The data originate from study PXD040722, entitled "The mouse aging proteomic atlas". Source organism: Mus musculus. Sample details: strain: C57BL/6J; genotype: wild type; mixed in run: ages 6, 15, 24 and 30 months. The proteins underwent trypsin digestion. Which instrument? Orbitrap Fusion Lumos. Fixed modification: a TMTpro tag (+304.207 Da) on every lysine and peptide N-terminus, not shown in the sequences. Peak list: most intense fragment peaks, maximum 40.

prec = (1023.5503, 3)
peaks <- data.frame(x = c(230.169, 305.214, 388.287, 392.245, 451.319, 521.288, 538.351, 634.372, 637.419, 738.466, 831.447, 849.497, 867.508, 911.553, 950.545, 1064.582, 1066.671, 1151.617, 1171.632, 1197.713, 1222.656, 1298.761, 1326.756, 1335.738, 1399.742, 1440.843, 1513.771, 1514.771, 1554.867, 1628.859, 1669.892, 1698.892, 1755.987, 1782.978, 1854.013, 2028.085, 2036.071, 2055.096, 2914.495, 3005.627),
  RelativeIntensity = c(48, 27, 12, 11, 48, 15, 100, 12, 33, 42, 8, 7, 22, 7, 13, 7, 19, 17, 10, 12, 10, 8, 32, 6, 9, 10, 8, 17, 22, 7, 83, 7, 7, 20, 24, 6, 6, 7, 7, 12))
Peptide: SELKMEIDDLASNM(+15.99)ETVSK
Estimated confidence: very strong
Modified residues: oxidation on M14 | Elemental formula: C112[13C]21H225N25[15N]6O45S2 | Theoretical neutral mass: 3067.6239 Da | Precursor error: +1.7 ppm | Explained intensity: 80% | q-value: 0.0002 | Species: Mus musculus | Measured neutral mass: 3067.629 Da
Fragment assignments:
305.214 cleaved tag
392.245 b1
451.319 y1
521.288 b2
538.351 y2
634.372 b3
637.419 y3
738.466 y4
849.497 y5-18
867.508 y5
950.545 y6-64
1064.582 y7-64
1066.671 b4
1151.617 y8-64
1197.713 b5
1222.656 y9-64
1298.761 a6
1326.756 b6
1335.738 y10-64
1399.742 y10
1514.771 y11
1554.867 b8
1669.892 b9
1782.978 b10
1854.013 b11
2055.096 b13